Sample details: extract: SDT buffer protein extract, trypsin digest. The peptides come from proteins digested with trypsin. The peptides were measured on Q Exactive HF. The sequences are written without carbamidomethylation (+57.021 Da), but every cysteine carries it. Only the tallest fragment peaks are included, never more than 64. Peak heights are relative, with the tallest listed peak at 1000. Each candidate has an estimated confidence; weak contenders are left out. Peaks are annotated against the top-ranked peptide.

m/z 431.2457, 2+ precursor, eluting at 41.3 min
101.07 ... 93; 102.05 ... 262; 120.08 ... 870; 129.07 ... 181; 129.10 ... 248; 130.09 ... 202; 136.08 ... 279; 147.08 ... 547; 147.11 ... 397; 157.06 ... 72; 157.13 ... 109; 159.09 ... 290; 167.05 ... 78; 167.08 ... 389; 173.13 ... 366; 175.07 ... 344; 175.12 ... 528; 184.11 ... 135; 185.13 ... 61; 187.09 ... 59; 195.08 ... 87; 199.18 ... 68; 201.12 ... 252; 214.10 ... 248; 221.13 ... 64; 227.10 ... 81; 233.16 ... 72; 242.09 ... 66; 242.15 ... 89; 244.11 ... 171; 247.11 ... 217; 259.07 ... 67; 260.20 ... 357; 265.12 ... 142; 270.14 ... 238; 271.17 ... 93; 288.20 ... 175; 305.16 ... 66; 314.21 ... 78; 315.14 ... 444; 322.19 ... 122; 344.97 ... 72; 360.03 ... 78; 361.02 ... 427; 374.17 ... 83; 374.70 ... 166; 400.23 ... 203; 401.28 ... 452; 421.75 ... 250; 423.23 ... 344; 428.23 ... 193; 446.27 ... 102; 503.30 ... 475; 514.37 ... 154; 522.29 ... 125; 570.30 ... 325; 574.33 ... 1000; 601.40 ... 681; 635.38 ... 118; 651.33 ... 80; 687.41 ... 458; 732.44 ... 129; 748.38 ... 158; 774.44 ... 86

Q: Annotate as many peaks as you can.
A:
| m/z | ion |
|---|---|
| 129.10 | y1-H2O+ |
| 130.09 | y1-NH3+ |
| 147.08 | a2+ |
| 147.11 | y1+ |
| 157.06 | b2-H2O+ |
| 159.09 | imm. W |
| 175.07 | b2+ |
| 242.15 | internal-LAG |
| 260.20 | y2+ |
| 270.14 | b3-H2O+ |
| 315.14 | internal-AGW |
| 428.23 | internal-LAGW |
| 446.27 | y3+ |
| 503.30 | y4+ |
| 574.33 | y5+ |
| 687.41 | y6+ |
| 774.44 | y7+ |

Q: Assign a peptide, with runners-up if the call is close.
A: SSLAGWIK
Match probability: 99%
Next best: none

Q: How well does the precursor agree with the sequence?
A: The calculated m/z equals 431.2451; accordingly, the error equals +1.4 ppm.

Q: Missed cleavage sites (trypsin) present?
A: There are none.